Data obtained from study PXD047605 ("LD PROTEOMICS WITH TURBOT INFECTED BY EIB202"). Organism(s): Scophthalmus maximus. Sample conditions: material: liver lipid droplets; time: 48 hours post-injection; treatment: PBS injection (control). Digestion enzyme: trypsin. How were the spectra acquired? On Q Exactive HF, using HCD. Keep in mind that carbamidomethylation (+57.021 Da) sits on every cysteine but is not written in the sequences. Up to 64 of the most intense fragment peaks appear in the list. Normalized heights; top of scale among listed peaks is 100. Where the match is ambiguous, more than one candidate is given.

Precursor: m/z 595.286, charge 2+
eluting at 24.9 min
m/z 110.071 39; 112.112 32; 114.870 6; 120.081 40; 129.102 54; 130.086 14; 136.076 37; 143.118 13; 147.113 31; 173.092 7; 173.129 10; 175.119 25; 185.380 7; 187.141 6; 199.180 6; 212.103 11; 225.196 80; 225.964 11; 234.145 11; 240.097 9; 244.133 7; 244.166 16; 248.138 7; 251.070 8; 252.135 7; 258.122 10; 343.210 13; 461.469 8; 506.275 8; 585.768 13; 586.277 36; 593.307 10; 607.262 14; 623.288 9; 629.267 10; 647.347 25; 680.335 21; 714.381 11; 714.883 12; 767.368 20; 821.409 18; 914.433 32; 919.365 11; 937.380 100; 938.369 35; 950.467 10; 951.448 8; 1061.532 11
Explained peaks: 120.081 immonium F, 136.076 immonium Y, 175.119 y1, 248.138 a2, 258.122 b2-H2O, 343.210 y3, 506.275 y4, 586.277 prec-H2O²⁺, 593.307 y5, 680.335 y6, 767.368 y7, 914.433 y8
Peptide: QFFSSSYPAR
Estimated probability: 99%
Chemical formula: C55H76N14O16
Theoretical neutral mass: 1188.5564 Da
From protein: Ribonuclease UK114 (SMAX5B_005037, A0A2U9AZI5)
Residues: 73-82
Order taken from the database: Q1-F2, P8-A9